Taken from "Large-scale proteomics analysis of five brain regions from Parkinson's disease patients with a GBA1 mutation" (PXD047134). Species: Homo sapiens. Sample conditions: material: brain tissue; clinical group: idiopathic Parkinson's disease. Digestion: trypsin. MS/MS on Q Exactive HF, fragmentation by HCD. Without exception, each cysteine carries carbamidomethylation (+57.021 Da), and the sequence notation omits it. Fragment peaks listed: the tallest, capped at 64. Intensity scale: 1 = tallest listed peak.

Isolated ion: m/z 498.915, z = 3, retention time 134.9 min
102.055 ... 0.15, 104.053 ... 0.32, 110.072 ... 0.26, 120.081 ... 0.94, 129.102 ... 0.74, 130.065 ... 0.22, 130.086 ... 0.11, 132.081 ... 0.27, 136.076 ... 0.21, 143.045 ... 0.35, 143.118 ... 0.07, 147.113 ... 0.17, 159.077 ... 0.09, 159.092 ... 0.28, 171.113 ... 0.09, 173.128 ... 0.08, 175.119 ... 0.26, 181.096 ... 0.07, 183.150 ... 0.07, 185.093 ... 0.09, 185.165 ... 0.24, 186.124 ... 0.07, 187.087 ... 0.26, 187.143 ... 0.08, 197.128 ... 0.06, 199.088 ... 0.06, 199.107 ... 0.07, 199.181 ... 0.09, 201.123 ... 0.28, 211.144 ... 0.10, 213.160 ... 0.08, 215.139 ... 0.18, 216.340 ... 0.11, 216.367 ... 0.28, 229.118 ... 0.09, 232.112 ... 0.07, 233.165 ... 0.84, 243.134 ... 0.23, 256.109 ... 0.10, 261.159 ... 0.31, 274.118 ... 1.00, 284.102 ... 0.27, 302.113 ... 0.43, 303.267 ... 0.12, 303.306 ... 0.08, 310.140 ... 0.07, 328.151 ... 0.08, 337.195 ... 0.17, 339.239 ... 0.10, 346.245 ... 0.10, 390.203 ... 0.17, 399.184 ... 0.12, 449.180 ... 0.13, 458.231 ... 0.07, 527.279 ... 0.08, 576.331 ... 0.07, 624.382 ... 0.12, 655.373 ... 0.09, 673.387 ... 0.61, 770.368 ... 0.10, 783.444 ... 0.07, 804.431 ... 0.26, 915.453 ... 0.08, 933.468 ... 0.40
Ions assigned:
147.11: y1
346.25: y3
576.33: y5
673.39: y6
337.20: y6^2+
804.43: y7
933.47: y8
302.11: b2
449.18: b3
129.10: y1-H2O
130.09: y1-NH3
655.37: y6-H2O
915.45: y8-H2O
458.23: y8-H2O^2+
284.10: b2-H2O
274.12: a2
171.11: internal-PT-CO
181.10: internal-PT-H2O
199.11: internal-PT
215.14: internal-IE-CO
233.17: internal-FI-CO
243.13: internal-IE
261.16: internal-FI
310.14: internal-PTE-H2O
328.15: internal-PTE
390.20: internal-FIE
399.18: internal-PTEA
527.28: internal-PTEAK
102.06: imm. E
104.05: imm. M
120.08: imm. F
159.09: imm. W
Likeliest peptide: DWFIEMPTEAKK 99%
Modifications: none | Share of listed intensity explained: 66% | Bond coverage: 8 of 11 | Neutral mass: 1493.723 Da | Order not fixed by the main ion series: D1-W2, T8-E9, A10-K11